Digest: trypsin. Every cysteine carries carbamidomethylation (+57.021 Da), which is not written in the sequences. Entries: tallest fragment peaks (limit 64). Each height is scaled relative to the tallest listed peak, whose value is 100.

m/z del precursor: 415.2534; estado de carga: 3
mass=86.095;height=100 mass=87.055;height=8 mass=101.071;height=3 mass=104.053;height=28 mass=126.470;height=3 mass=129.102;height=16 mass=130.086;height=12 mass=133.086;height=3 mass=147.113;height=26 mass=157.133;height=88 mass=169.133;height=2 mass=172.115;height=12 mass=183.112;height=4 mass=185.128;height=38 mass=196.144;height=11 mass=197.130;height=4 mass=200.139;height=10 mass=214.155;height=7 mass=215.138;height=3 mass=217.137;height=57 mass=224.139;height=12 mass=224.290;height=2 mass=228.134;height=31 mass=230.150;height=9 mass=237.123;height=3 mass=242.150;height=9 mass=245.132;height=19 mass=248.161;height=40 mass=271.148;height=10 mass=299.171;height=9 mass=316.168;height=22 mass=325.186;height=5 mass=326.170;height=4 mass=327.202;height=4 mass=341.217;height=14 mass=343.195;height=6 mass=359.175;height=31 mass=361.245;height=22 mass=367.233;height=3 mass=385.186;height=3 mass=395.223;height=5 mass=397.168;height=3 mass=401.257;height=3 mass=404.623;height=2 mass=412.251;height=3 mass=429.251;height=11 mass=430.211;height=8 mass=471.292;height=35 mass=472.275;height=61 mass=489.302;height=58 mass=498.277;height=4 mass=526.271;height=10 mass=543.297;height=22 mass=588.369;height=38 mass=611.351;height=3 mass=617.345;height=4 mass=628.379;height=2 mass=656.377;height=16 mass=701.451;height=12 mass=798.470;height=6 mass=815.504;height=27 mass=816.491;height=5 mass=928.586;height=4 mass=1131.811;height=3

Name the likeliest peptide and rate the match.
AIMLNLVQLTK, 0.99

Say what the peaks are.
imm L/I	86.095
a2	157.133
y4-17	472.275
y4	489.302
int(IM-28)	217.137
y2	248.161
y5	588.369
b2	185.128
y4-18	471.292
int(MLN)	359.175
int(LN)	228.134
imm M	104.053
y7	815.504
y1	147.113
b5	543.297
b3	316.168
y3	361.245
int(IM)	245.132
y1-18	129.102
b6	656.377
int(LNL)	341.217
y6	701.451
y1-17	130.086
b4	429.251
int(LN-28)	200.139
b5-17	526.271
y2-18	230.150
int(QL)	242.150
imm N	87.055
int(QL-28)	214.155
int(QLT)	343.195
y7-17	798.470
int(QLT-18)	325.186
y8	928.586
int(LT-18)	197.130
int(NLV)	327.202
a4	401.257
imm Q	101.071
int(LT)	215.138

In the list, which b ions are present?
b2, b3, b4, b5 and b6.